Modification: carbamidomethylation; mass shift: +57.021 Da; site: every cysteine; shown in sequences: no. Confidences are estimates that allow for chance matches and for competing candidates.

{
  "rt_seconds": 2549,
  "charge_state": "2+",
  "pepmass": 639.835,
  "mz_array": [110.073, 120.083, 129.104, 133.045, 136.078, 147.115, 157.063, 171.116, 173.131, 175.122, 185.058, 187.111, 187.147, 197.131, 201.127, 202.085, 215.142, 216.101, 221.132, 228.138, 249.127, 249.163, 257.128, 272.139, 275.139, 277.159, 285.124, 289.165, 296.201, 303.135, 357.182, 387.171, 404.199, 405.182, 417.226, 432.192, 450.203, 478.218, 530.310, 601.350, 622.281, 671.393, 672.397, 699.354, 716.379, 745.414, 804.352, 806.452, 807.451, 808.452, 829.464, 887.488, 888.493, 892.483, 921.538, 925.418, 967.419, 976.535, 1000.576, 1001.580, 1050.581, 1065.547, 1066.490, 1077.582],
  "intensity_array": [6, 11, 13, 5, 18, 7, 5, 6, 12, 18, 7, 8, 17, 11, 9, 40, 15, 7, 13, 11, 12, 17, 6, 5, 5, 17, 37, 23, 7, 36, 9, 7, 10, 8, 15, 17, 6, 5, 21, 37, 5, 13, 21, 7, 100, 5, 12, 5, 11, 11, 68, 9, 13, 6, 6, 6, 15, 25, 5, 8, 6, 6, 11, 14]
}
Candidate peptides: {"SNTFLN(deam)AIQNR": 0.99}
PTMs: deamidation on N6
Molecular formula: C54H87N17O19
Calculated monoisotopic mass: 1277.6364 Da
Explained intensity: 57%
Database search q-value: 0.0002
Observed mass: 1277.655 Da
Order taken from the database: S1-N2
Fragment ions:
ion	m/z
imm. F	120.083
y1	175.122
b2-17	185.058
b2	202.085
internal NT	216.101
internal TF-28	221.132
internal TF	249.127
y2-17	272.139
a3	275.139
b3-18	285.124
y2	289.165
b3	303.135
y3	417.226
b4-18	432.192
b4	450.203
y4	530.310
y5	601.350
y6-17	699.354
y6	716.379
y7	829.464
y8	976.535
y9	1077.582

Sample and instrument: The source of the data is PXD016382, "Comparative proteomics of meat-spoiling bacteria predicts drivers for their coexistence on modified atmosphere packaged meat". Conditions of this sample: material: bacterial cells; medium: meat simulation medium; time: exponential growth phase. The peptides result from digestion with trypsin. Instrument and fragmentation method: Q Exactive HF-X, HCD.